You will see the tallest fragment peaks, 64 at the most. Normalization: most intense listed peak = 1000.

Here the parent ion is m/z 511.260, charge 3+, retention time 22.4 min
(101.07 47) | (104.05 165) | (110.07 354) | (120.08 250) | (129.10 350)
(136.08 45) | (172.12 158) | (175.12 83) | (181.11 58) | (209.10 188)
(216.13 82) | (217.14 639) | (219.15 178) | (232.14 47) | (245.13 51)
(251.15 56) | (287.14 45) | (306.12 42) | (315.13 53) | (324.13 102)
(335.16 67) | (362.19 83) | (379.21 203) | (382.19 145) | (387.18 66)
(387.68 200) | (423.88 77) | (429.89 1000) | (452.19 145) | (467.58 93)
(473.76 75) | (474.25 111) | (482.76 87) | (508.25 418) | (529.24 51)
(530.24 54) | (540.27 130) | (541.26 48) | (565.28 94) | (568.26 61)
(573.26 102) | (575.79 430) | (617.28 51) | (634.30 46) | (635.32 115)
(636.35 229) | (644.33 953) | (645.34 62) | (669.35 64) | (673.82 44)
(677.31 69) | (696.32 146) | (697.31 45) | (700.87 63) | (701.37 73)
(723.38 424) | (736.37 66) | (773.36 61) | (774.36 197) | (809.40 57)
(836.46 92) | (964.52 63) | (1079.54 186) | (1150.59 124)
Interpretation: MIHADQLSKEFGR
Certainty: secure, 99%
Chemical formula: C66H106N20O20S | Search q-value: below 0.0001 | Species: Akkermansia muciniphila | Order not shown by the fragments: none
Labelled peaks:
| m/z | ion |
|---|---|
| 101.07 | imm. Q |
| 104.05 | imm. M |
| 110.07 | imm. H |
| 120.08 | imm. F |
| 175.12 | y1+ |
| 181.11 | int(HA-CO) |
| 209.10 | int(HA) |
| 216.13 | int(SK) |
| 217.14 | a2+ |
| 232.14 | y2+ |
| 245.13 | b2+ |
| 251.15 | int(IH) |
| 315.13 | int(ADQ) |
| 324.13 | int(HAD) |
| 362.19 | y6++ |
| 379.21 | y3+ |
| 382.19 | b3+ |
| 429.89 | y11+++ |
| 452.19 | int(HADQ) |
| 467.58 | y12+++ |
| 473.76 | y8-H2O++ |
| 474.25 | y8-NH3++ |
| 482.76 | y8++ |
| 508.25 | y4+ |
| 540.27 | y9++ |
| 568.26 | b5+ |
| 575.79 | y10++ |
| 635.32 | y11-H2O++ |
| 636.35 | y5+ |
| 644.33 | y11++ |
| 696.32 | b6+ |
| 700.87 | y12++ |
| 701.37 | y12++ isotope |
| 723.38 | y6+ |
| 809.40 | b7+ |
| 836.46 | y7+ |
| 964.52 | y8+ |
| 1079.54 | y9+ |
| 1150.59 | y10+ |

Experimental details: Species sampled: Akkermansia muciniphila ATCC BAA-835. The sample: strain: MucT (ATCC BAA-835); material: cells; medium: basal medium; treatment: vehicle control; time: 21 h. Enzymatic digestion was performed using trypsin. Precursors were fragmented using HCD; instrument: Orbitrap Exploris 480.